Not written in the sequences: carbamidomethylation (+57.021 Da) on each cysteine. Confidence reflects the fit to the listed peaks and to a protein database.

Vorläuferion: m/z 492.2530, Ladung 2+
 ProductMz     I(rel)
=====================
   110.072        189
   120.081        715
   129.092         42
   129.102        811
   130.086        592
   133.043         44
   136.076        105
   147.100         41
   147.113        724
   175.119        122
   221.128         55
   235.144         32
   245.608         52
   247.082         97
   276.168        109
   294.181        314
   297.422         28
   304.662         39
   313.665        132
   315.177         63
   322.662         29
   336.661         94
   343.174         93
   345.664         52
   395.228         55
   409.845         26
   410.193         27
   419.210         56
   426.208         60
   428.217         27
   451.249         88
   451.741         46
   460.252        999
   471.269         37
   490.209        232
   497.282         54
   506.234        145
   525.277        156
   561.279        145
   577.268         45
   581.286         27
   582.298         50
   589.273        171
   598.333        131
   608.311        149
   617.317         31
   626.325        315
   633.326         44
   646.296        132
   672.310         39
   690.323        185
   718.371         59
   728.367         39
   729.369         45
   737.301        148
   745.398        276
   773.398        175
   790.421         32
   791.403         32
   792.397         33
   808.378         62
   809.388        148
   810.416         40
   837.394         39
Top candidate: RGEM(+15.99)VTFK
Conf.: almost certain, 99%
Molecular formula: C42H70N12O13S
Theoretical neutral mass: 982.4906 Da
Precursor mass error: +0.9 ppm
Explained intensity: 68%
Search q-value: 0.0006
Organism: Homo sapiens
Observed mass: 982.491 Da
Order taken from the database: R1-E3
Fragment ions:
| m/z | ion |
|---|---|
| 147.11 | y1 |
| 294.18 | y2 |
| 395.23 | y3 |
| 343.17 | b3 |
| 490.21 | b4 |
| 245.61 | b4^2 |
| 589.27 | b5 |
| 690.32 | b6 |
| 345.66 | b6^2 |
| 837.39 | b7 |
| 129.10 | y1-H2O |
| 130.09 | y1-NH3 |
| 809.39 | y7-H2O |
| 426.21 | b4-CH4SO |
| 525.28 | b5-CH4SO |
| 626.33 | b6-CH4SO |
| 672.31 | b6-H2O |
| 336.66 | b6-H2O^2 |
| 773.40 | b7-CH4SO |
| 410.19 | b7-H2O^2 |
| 315.18 | a3 |
| 561.28 | a5 |
| 460.25 | prec-CH4SO^2 |
| 120.08 | Imm-F |

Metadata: Sample organism: Homo sapiens. enzyme=trypsin. Measured on Q Exactive HF.